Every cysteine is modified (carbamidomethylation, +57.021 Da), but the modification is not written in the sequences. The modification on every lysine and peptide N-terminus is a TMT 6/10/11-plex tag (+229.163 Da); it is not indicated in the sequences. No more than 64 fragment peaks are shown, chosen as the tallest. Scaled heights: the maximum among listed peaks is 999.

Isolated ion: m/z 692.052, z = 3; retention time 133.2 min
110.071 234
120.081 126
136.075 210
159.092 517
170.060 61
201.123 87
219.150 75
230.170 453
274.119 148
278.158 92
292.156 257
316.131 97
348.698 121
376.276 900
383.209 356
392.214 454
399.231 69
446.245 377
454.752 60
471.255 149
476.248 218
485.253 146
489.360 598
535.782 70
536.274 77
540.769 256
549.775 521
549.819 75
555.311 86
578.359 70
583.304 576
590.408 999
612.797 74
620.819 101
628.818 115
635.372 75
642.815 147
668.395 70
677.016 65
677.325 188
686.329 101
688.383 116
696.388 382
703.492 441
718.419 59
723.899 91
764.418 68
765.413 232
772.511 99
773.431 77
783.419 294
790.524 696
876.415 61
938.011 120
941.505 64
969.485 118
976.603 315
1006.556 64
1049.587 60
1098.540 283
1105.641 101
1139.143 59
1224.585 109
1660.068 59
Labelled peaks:
110.071	immonium H
159.092	immonium W
201.123	LS internal
230.170	intact tag
274.119	SW internal
292.156	b3^2+
316.131	WE internal
348.698	b4^2+
376.276	y1
383.209	b5-18^2+
392.214	b5^2+
446.245	b2
476.248	b6-18^2+
485.253	b6^2+
489.360	y2
540.769	b7-18^2+
549.775	b7^2+
555.311	a3
583.304	b3
590.408	y3
642.815	b8^2+
668.395	a4
677.325	b9-18^2+
686.329	b9^2+
696.388	b4
703.492	y4
765.413	b5-18
772.511	y5-18
783.419	b5
790.524	y5
976.603	y6
1098.540	b7
1105.641	y7
Best hit: TDHLSWEWSLTIK (0.99)
Modifications: only the fixed ones
Formula: C91[13C]8H150N20[15N]2O26
Cleavages seen: 11 of 12
Taxon: Felis catus
Neutral mass: 2073.134 Da

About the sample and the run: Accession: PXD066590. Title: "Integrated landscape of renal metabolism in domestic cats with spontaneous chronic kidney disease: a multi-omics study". Origin (species): Felis catus. Sample conditions: material: kidney medulla. Proteolysis was carried out with trypsin. Instrument for these spectra: Orbitrap Fusion Lumos.